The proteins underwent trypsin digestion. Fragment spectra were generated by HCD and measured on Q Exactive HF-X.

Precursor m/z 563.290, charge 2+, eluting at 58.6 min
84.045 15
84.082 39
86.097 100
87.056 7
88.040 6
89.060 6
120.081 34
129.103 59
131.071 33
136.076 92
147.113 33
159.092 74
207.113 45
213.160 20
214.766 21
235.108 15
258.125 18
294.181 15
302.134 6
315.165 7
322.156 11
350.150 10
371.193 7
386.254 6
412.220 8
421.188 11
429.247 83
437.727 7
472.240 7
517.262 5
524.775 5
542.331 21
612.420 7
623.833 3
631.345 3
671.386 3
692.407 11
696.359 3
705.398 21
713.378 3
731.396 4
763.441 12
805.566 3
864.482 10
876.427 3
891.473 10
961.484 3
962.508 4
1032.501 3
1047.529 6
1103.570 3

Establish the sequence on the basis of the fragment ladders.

The neutral mass calculated from the precursor m/z 563.290 and charge 2+ is 1124.565 Da.

y ions, from the C-terminus, starting at water plus a proton (19.018):
y1 147.113: +128.095 = K
y ion 429.247: +282.134 = residues not identified by this step
y ion 542.331: +113.084 = L/I
y ion 705.398: +163.067 = Y
y ion 891.473: +186.075 = W
y ion 962.508: +71.035 = A
From the last y ion to the intact peptide (MH+): 163.06 = Y

In the b series, reading runs from the N-terminus and begins at a proton (1.007):
b2 235.108: +234.101 = perhaps A + Y, or F + S, or H + P (order unknown)
b3 421.188: +186.080 = W

The steps fix YAWYL[282.134]K, where a mass stands for residues that they leave open. L is written for L/I.

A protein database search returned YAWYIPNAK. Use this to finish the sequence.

- PNA: calculated 282.133, observed 282.134
Peptide mass: 1124.565 Da (calculated).

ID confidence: 0.99
Marked peaks:
ion	m/z
y1	147.113
y4	429.247
y5	542.331
y6	705.398
y7	891.473
y8	962.508
b2	235.108
b3	421.188
y1-H2O	129.103
y3-NH3	315.165
y4-NH3	412.220
y7-NH3(2+)	437.727
a2	207.113
int(AW)	258.125
int(WY-CO)	322.156
int(WY)	350.150
imm K-NH3	84.082
imm L/I	86.097
imm N	87.056
imm Y	136.076
imm W	159.092